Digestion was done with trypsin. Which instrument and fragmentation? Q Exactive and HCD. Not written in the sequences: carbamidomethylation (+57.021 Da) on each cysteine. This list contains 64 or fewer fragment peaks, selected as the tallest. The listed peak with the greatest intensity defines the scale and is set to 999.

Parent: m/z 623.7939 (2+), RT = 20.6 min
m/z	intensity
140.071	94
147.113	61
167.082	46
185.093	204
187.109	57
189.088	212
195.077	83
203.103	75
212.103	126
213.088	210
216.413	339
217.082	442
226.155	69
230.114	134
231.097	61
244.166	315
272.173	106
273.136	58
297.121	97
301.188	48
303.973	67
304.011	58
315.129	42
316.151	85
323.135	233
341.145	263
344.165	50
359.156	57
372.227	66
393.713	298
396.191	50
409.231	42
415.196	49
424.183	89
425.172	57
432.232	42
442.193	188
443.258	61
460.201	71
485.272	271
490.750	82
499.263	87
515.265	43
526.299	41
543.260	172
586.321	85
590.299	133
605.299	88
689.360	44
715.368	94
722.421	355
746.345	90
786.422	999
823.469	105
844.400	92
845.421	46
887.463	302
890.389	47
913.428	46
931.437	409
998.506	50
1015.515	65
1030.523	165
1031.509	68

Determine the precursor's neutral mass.
Result 1245.573 Da; calc: (m/z − 1.00728) × 2.

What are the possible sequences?
#1 SEVSEETPGPSK (confidence 95%)

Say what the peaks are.
y1: 147.113
a2: 189.088
b2: 217.082
b3: 316.151
y5: 485.272
y6: 586.321
y7: 715.368
y8: 844.400
y9-H2O: 913.428
y9: 931.437
Another precursor seems to contribute: ETQTPVM(ox)AQPK, charge 2, m/z 623.31; its peaks: b2 231.097, y2 244.166, b3 359.156, y3 372.227, y4 443.258, b4 460.201, y5 590.299, y7 786.422, y8 887.463